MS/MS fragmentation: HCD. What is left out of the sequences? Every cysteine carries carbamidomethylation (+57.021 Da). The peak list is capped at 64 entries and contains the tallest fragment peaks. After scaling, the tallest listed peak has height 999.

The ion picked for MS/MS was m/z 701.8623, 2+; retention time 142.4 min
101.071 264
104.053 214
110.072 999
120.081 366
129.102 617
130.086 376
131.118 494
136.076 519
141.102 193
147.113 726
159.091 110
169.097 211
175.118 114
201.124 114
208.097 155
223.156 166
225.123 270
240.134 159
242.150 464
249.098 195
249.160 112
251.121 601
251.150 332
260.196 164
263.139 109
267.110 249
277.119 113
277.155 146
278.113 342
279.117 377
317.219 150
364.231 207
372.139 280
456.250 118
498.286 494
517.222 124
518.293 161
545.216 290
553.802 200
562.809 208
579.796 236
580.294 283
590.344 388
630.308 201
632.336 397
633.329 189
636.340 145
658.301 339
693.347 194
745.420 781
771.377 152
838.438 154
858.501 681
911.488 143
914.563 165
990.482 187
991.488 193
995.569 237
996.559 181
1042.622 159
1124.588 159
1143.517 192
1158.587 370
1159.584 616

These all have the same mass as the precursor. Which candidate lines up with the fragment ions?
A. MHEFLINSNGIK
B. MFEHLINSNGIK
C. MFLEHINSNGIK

Answer: B

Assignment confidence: 99%
Marked peaks: imm M = 104.05 | imm H = 110.07 | imm F = 120.08 | y1-H2O = 129.10 | y1-NH3 = 130.09 | y1 = 147.11 | internal HL-CO = 223.16 | internal EH-H2O = 249.10 | a2 = 251.12 | internal HL = 251.15 | y2 = 260.20 | internal EH = 267.11 | internal FE = 277.12 | b2 = 279.12 | y3 = 317.22 | internal HLI = 364.23 | y9²⁺ = 498.29 | a4 = 517.22 | y5 = 518.29 | b4 = 545.22 | y10-H2O²⁺ = 553.80 | y10²⁺ = 562.81 | a5 = 630.31 | y6 = 632.34 | y11²⁺ = 636.34 | b5 = 658.30 | p-NH3²⁺ = 693.35 | y7 = 745.42 | b6 = 771.38 | y8 = 858.50 | y9 = 995.57 | y10 = 1124.59 | b10 = 1143.52